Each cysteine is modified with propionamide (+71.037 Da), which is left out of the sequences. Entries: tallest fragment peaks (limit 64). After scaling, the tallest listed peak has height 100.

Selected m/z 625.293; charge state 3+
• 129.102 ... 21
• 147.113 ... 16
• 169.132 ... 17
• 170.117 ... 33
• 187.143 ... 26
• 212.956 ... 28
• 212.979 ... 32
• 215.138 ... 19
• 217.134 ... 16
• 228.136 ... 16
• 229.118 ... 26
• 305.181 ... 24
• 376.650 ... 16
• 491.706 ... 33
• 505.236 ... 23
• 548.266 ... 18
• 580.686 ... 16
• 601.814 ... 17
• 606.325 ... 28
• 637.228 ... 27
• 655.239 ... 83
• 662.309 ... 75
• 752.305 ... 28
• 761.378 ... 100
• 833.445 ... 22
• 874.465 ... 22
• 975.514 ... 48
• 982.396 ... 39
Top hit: SGHSGNDPFTIVNENTGK (secure, 99%)
Modified residues: none | Chemical formula: C78H120N24O30 | Calculated mass: 1872.8602 Da | Intensity explained: 71% | Backbone bonds with an ion: 9 of 17 | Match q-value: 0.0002 | Precursor neutral mass: 1872.857 Da | Cleavage: one end was not made by the enzyme
Peak annotations:
y(1)-H2O	129.102
y(1)	147.113
int(TI-CO)	187.143
int(TI)	215.138
y(3)	305.181
b(8)++	376.650
b(10)-H2O++	491.706
y(5)	548.266
y(11)-NH3++	601.814
b(7)-H2O	637.228
b(7)	655.239
y(6)	662.309
b(8)	752.305
y(7)	761.378
y(8)	874.465
y(9)	975.514
b(10)-H2O	982.396

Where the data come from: The sample was taken from Bos taurus. The sample: strain: German Holstein; material: kidney cortex and medulla; medium: total mixed ration, 15% crude protein. Proteins were proteolysed with trypsin. The measurements were made on Q Exactive HF.